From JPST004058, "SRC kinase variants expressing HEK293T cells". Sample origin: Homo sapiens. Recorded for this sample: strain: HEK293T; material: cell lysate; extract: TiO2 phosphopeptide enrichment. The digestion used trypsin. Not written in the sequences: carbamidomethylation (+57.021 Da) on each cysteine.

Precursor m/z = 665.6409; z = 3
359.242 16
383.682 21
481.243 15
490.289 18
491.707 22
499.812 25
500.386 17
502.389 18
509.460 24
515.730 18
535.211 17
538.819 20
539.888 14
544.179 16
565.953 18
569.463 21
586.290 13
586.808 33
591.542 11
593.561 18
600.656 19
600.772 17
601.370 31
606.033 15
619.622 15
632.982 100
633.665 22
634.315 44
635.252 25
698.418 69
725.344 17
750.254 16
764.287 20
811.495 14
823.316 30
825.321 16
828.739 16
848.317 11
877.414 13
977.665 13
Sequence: AAGGNS[Phospho]REPS[Phospho]PLPELALR
Chance of being right: 0.90
Runners-up: -
Modified residues: phosphorylation on S6 and phosphorylation on S10 | Molecular formula: C78H133N25O32P2 | Theoretical neutral mass: 1993.9024 Da | Precursor error: -0.8 ppm | Matched intensity: 36% | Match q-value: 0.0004 | Source protein: T-box transcription factor TBX2 (TBX2, Q13207) | Organism: Homo sapiens | Neutral mass: 1993.901 Da | Order taken from the database: A1-E8, P9-S10, E14-L15, A16-R18
Peaks accounted for: 359.24 is y3, 601.37 is y5, 698.42 is y6, 811.50 is y7, 586.81 is y10²⁺, 823.32 is b8, 544.18 is b10²⁺, 725.34 is b8-H3PO4, 632.98 is parent-H3PO4³⁺